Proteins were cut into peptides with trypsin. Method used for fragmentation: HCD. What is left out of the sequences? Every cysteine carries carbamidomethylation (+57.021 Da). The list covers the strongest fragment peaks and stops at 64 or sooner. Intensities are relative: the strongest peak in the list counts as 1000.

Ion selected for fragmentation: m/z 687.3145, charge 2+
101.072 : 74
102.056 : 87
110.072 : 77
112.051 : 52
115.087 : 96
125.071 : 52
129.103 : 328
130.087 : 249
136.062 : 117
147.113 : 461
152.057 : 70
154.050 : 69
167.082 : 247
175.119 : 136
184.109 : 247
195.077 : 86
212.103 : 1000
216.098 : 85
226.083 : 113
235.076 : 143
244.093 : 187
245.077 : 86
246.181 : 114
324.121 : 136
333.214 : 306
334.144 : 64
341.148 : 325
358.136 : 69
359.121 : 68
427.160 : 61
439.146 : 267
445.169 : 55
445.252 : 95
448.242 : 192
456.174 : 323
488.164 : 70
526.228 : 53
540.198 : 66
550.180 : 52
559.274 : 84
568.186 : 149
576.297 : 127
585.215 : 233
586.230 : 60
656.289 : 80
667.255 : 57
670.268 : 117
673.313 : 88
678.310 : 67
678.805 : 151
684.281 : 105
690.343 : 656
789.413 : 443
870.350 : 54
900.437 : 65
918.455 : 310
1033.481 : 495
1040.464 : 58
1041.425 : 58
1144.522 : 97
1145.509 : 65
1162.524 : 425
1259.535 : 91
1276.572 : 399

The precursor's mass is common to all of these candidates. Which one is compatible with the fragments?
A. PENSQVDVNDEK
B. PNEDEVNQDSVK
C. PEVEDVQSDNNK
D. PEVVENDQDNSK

Result: B, PNEDEVNQDSVK.

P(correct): 99%
Peak labels: {"b2": 212.103, "y6": 690.343, "y9": 1033.481, "y1": 147.113, "y7": 789.413, "y10": 1162.524, "y11": 1276.572, "y1-H2O": 129.103, "b3": 341.148, "b4": 456.174, "y8": 918.455, "y3": 333.214, "b4-NH3": 439.146, "y1-NH3": 130.087, "a2": 184.109, "b5": 585.215, "y4": 448.242, "internal NE": 244.093, "precursor-NH3²⁺": 678.805, "b5-NH3": 568.186, "b3-NH3": 324.121, "y5": 576.297, "y2": 246.181, "internal NE-H2O": 226.083, "b6": 684.281, "y10-H2O": 1144.522, "y11-NH3": 1259.535, "y6-NH3": 673.313, "Imm-E": 102.056, "internal ED": 245.077, "b2-NH3": 195.077, "internal NE-CO": 216.098, "y5-NH3": 559.274, "a6": 656.289, "Imm-Q": 101.072, "internal NEDE": 488.164, "internal NQD": 358.136, "internal NED": 359.121, "precursor-H2O²⁺": 678.310, "y8-H2O": 900.437, "y10-NH3": 1145.509, "b6-NH3": 667.255, "internal NQDS": 445.169}